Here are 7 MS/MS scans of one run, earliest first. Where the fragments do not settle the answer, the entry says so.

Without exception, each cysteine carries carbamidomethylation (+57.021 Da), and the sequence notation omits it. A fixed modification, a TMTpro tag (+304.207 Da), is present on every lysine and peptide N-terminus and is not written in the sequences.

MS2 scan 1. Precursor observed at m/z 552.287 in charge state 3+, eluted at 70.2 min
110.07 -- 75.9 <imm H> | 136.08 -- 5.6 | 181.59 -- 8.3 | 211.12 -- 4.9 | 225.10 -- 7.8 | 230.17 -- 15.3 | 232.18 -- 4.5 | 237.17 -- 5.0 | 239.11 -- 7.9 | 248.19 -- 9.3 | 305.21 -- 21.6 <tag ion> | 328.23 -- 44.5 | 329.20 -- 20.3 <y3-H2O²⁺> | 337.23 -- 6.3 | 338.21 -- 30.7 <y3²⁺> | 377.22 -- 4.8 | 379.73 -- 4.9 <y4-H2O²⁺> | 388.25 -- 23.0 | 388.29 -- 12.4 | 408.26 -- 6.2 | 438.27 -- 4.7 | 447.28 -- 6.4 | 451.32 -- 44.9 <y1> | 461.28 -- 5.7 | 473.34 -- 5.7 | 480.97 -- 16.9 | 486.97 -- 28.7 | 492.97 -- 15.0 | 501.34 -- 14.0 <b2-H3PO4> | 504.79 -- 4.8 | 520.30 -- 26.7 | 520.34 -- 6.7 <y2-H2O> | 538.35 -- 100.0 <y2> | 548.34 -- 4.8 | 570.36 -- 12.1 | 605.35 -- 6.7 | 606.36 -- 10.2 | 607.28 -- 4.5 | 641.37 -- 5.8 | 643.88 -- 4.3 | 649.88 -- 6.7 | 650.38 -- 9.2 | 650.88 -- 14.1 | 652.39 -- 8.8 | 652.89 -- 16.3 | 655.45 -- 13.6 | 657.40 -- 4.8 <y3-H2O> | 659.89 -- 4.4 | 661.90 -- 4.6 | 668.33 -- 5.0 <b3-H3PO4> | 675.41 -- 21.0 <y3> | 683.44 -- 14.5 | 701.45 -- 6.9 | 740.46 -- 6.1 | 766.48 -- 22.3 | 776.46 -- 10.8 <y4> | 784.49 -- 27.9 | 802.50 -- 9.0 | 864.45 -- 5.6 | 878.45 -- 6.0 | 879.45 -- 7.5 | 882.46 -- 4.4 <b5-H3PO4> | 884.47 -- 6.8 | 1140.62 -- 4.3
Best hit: T[Phospho]LS[Phospho]LTHSK
Probability correct: 55%
Other contenders: T[Phospho]LSLT[Phospho]HSK 40%
Localization is not certain.

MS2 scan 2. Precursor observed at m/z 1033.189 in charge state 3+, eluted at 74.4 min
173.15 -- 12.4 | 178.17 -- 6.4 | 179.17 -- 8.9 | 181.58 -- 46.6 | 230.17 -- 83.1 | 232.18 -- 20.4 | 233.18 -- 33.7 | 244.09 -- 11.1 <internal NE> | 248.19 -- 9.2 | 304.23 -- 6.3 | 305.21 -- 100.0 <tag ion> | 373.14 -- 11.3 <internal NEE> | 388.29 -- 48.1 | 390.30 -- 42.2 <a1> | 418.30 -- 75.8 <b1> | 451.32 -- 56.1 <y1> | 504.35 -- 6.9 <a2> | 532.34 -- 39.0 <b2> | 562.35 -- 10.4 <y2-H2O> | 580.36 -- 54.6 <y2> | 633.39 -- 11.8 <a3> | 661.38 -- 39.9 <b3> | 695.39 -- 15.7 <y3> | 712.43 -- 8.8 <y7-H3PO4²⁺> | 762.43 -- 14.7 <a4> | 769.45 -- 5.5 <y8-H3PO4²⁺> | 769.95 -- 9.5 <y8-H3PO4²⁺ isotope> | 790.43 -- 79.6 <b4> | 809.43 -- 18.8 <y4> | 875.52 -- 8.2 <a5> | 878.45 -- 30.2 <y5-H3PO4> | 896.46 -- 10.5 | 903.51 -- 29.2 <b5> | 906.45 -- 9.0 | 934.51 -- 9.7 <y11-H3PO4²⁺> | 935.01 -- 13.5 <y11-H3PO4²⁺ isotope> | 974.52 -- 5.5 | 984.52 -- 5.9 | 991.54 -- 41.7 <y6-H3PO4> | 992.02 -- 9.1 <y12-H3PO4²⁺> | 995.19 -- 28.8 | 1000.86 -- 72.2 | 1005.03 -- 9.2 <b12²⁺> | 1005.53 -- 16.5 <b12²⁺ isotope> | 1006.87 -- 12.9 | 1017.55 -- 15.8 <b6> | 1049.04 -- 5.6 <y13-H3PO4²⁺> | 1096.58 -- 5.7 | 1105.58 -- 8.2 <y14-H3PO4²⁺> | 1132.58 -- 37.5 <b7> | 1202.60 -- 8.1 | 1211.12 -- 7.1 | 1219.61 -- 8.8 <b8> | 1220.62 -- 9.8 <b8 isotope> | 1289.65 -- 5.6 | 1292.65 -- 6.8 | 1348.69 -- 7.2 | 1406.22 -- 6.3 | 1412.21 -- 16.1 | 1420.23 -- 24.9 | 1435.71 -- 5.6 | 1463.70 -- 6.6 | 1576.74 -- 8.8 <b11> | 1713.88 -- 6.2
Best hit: LNEEINDSNENKLS[Phospho]NDEK
Probability correct: 99%
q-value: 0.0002
Residues whose order the peaks leave open: N9-N11, L13-S14

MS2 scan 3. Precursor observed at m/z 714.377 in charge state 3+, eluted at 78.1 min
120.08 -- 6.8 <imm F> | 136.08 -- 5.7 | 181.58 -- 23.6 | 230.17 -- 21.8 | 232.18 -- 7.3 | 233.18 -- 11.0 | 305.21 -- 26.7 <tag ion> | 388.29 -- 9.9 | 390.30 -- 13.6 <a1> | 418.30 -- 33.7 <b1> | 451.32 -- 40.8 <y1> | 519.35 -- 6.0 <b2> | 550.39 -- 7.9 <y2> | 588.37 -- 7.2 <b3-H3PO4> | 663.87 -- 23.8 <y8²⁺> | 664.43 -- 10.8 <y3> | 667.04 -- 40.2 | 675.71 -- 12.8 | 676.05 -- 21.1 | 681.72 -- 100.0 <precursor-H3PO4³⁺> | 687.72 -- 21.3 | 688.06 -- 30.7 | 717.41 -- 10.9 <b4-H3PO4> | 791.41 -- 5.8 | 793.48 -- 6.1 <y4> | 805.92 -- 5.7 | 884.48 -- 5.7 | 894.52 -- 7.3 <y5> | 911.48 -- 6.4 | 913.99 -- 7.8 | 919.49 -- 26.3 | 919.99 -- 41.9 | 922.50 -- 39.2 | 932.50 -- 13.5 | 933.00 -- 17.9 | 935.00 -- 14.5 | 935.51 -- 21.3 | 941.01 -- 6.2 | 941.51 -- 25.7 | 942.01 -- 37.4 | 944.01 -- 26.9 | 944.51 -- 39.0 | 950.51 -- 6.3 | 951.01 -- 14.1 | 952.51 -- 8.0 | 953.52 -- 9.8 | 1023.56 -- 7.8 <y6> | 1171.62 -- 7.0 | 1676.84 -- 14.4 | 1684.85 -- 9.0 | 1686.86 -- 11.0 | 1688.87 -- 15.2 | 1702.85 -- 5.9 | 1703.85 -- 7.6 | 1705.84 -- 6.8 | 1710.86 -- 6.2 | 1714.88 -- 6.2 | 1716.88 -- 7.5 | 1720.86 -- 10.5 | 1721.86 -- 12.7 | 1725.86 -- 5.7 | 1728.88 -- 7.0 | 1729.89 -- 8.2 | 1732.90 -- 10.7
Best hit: ITS[Phospho]EFRETENVK
Probability correct: 98%
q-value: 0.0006
Residues whose order the peaks leave open: S3-E4, F5-R6

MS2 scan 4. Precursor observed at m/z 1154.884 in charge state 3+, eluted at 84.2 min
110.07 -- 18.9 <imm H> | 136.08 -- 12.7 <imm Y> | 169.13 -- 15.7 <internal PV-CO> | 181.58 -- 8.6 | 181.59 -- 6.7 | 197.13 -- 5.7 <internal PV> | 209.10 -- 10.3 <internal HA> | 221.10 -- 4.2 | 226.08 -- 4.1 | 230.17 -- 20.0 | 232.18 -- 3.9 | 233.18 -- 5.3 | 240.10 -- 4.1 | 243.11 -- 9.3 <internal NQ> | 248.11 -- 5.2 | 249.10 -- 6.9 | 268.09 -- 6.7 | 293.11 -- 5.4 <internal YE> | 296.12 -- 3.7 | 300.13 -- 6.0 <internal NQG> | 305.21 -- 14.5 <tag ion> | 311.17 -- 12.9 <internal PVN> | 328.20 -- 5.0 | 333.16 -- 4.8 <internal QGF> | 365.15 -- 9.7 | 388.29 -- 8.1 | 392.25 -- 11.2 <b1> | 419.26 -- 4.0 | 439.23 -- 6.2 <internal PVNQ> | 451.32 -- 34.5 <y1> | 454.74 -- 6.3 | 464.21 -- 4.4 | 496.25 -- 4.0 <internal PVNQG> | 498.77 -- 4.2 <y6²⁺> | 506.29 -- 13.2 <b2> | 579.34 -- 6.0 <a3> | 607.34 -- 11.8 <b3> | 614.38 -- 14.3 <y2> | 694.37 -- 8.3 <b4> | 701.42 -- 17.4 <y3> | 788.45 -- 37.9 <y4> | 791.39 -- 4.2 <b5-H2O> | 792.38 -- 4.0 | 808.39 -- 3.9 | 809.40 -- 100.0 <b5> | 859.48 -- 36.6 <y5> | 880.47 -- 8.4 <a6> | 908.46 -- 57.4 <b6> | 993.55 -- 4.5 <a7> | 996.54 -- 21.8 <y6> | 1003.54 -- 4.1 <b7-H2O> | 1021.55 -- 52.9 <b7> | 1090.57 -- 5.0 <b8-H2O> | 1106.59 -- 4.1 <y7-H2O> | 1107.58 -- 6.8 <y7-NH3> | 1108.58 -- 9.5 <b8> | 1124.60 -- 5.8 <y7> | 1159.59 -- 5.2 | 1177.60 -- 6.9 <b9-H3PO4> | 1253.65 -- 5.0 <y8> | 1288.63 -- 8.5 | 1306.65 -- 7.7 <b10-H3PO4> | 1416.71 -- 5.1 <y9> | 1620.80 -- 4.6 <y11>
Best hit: SNTSDVLSS[Phospho]EPVNQGFYEQHASSYK
Probability correct: 95%
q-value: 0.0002
Residues whose order the peaks leave open: S9-Q14, G15-F16

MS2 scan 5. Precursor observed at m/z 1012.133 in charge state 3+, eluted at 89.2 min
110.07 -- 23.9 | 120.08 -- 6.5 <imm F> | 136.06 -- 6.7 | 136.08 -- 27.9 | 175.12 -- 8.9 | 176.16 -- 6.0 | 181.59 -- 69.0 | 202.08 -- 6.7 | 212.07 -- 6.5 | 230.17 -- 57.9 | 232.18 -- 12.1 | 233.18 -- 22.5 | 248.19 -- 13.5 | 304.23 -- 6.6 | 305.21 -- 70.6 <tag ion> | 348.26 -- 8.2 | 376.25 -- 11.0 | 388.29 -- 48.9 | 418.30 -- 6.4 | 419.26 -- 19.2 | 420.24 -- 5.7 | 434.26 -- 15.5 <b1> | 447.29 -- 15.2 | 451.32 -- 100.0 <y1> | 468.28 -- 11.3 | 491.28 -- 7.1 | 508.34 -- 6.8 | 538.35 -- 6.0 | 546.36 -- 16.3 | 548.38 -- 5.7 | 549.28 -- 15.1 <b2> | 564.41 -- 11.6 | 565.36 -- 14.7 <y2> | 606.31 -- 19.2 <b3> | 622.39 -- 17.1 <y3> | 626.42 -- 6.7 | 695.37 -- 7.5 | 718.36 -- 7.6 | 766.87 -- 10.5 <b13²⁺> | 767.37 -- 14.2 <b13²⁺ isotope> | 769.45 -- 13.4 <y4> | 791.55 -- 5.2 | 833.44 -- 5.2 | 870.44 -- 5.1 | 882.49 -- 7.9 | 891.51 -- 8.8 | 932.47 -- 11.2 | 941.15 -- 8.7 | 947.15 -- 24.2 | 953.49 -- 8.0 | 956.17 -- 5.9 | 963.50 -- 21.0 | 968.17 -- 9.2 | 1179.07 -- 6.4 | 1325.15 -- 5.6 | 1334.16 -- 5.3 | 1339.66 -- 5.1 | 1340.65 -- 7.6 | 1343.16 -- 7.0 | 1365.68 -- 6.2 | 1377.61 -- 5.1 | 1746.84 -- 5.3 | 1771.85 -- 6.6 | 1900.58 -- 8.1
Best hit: EDGNEGALRGGGDS[Phospho]NTS[Phospho]ALFGNK
Probability correct: 40%
Other contenders: EDGNEGALRGGGDSNT[Phospho]S[Phospho]ALFGNK 30%; EDGNEGALRGGGDS[Phospho]NT[Phospho]SALFGNK 20%
Localization is not certain.

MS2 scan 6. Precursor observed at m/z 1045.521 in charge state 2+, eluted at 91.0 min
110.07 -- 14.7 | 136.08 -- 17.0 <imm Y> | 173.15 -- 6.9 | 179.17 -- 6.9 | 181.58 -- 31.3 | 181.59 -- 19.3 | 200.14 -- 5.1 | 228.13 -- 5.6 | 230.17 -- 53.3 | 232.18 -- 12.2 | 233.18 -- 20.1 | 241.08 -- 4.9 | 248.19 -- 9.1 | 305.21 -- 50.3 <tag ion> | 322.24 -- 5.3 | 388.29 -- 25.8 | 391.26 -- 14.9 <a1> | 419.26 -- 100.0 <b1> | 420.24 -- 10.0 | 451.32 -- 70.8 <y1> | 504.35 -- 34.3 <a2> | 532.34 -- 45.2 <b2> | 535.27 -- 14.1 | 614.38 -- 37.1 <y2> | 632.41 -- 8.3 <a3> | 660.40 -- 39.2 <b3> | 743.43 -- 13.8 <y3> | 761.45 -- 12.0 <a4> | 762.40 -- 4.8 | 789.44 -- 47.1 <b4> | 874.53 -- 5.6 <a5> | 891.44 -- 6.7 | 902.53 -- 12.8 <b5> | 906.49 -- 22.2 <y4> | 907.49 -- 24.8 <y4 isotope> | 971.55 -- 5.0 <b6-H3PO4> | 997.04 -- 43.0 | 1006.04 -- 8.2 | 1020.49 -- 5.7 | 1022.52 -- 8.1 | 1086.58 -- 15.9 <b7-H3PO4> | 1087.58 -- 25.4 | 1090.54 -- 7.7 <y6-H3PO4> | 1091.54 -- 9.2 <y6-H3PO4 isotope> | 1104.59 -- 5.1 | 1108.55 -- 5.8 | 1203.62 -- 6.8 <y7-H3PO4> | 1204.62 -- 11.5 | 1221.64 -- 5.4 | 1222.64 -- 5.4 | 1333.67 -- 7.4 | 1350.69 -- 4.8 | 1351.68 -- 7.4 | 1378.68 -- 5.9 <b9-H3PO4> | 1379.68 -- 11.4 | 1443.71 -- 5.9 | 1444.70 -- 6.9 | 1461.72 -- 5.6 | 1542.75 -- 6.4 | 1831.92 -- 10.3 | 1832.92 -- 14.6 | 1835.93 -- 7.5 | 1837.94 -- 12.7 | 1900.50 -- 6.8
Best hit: NIQEIS[Phospho]DYEYK
Probability correct: 99%
Residues whose order the peaks leave open: S6-D7

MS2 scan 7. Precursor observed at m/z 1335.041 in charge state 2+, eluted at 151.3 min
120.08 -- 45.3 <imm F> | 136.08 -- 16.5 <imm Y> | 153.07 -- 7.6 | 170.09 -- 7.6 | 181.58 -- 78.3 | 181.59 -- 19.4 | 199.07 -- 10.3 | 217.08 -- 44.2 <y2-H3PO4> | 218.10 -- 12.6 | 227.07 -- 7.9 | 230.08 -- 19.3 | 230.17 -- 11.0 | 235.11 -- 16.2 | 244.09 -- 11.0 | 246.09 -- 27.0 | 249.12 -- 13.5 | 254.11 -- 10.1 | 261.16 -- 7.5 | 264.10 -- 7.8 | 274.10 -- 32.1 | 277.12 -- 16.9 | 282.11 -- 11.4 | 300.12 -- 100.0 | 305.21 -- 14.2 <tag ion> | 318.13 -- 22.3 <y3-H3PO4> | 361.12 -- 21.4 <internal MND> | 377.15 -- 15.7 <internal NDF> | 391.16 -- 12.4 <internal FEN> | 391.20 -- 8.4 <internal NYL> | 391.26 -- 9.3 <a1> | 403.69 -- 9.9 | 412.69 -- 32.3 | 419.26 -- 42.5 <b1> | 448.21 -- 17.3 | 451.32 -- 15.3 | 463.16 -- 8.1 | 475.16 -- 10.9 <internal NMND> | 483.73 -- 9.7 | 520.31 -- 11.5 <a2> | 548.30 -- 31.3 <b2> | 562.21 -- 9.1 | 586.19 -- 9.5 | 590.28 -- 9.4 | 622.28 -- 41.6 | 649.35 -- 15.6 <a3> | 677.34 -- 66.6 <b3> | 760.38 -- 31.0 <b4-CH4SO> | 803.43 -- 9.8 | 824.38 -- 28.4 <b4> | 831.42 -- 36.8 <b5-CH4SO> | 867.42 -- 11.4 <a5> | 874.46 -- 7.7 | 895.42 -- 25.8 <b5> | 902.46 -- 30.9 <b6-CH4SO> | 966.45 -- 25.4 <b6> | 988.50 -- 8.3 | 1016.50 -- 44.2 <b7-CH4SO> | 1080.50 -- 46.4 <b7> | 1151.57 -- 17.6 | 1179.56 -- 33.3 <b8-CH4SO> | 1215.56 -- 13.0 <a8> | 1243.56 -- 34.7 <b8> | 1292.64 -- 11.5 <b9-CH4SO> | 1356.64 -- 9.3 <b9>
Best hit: NEEM[Oxidation]AANYLFENMNDFTS[Phospho]E
Probability correct: 95%
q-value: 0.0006
Residues whose order the peaks leave open: F10-E19

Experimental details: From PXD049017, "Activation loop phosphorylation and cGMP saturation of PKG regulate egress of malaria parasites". The sample was prepared from Plasmodium falciparum 3D7. Protease used: trypsin. Spectra were acquired by HCD fragmentation; the instrument was Orbitrap Eclipse.